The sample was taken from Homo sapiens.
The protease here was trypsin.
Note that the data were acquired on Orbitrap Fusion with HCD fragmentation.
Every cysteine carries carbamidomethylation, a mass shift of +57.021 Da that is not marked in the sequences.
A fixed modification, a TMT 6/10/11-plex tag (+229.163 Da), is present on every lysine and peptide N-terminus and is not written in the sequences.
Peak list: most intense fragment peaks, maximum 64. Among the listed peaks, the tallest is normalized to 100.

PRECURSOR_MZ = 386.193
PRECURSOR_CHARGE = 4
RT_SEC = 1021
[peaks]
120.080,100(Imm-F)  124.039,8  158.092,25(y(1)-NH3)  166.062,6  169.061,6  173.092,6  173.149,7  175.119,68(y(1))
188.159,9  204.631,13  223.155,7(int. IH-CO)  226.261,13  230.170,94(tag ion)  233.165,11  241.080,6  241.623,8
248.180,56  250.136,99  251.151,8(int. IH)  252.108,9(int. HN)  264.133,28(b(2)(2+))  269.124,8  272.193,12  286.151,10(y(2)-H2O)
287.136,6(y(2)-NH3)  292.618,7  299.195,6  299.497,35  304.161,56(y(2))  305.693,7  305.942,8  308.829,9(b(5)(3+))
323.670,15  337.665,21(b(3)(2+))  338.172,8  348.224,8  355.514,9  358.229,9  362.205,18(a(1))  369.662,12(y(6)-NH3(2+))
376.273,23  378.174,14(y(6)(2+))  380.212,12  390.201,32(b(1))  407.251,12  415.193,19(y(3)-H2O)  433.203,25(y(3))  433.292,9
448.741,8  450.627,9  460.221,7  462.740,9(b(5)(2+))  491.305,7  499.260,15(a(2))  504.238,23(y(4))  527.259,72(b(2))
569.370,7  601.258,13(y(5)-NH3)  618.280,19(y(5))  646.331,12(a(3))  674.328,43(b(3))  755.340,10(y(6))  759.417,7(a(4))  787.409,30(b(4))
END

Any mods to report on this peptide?
None.

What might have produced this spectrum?
- CHFIHNAEER 99%

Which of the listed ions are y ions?
y1, y2, y3, y4, y5 and y6.

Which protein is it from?
mRNA decay activator protein ZFP36L1 (ZFP36L1, Q07352), residues 173 to 182.

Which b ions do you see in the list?
b1, b2, b3, b4 and b5.

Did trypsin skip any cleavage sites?
Zero.